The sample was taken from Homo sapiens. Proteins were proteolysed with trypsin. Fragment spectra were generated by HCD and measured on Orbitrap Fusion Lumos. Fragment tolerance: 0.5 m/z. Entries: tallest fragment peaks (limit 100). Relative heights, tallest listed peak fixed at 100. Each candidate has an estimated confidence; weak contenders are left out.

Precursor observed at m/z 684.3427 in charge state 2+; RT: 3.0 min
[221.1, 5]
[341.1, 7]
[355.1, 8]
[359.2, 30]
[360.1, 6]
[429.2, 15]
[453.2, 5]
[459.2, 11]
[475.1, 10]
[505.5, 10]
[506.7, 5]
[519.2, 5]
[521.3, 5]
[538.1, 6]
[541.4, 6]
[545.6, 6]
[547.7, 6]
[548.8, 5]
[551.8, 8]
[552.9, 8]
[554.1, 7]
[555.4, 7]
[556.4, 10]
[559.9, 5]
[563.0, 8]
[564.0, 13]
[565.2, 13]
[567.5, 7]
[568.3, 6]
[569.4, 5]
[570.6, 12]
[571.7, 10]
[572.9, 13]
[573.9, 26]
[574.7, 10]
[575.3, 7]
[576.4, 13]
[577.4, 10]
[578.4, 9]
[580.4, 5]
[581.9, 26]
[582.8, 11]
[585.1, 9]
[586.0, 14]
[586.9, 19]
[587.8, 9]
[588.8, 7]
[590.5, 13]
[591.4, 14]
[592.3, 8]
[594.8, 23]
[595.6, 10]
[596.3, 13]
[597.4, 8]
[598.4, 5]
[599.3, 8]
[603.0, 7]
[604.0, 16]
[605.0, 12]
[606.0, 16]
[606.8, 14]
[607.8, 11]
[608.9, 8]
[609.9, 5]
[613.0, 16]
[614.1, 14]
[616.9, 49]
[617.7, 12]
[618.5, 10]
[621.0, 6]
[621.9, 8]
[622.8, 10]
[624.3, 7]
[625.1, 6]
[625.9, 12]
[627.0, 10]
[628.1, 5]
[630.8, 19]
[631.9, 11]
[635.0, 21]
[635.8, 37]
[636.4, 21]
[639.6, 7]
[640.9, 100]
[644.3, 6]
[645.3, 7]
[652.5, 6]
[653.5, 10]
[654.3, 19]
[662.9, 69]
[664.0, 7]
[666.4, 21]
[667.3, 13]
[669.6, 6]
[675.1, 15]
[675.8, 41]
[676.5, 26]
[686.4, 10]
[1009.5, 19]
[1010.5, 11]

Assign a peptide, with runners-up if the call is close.
SRDPQGRPDSPR - 0.95

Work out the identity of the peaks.
640.9 -> y(11)^2+, 624.3 -> b(6)-NH3, 359.2 -> y(3) or b(3), 1009.5 -> y(9) or b(9)

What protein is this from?
Metabotropic glycine receptor (GPR158, Q5T848), residues 25 to 36.